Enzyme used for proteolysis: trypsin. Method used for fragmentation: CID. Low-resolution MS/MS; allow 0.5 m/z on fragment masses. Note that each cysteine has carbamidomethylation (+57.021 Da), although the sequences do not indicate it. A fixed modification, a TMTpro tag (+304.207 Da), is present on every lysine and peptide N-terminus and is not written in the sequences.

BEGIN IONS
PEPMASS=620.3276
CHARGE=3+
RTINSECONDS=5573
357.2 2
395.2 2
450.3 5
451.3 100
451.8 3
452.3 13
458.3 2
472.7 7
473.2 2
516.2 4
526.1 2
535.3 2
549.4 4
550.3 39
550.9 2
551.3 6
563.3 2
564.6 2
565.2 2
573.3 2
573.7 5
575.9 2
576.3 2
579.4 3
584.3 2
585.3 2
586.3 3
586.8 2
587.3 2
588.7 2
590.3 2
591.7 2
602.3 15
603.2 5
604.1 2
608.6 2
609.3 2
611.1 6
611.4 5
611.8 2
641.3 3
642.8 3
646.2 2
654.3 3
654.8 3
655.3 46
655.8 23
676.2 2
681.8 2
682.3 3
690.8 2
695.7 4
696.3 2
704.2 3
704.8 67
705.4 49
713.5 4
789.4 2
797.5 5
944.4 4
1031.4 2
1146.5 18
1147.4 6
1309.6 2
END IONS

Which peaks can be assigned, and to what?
{"357.2": "y3²⁺", "451.3": "y1", "458.3": "y5²⁺", "472.7": "b5²⁺", "516.2": "b6²⁺", "550.3": "y2", "573.7": "b7²⁺", "646.2": "b8-H2O²⁺", "655.3": "b8²⁺", "682.3": "b3", "704.8": "b9²⁺", "713.5": "y3", "797.5": "b4", "944.4": "b5", "1031.4": "b6", "1146.5": "b7", "1147.4": "b7+i", "1309.6": "b8"}

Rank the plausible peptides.
1) TEFDFSDYVK, very strong, 99%

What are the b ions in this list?
b3, b4, b5, b6, b7, b8 and b9.

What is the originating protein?
Integrin alpha-L (ITGAL, P20701), residues 204 to 213.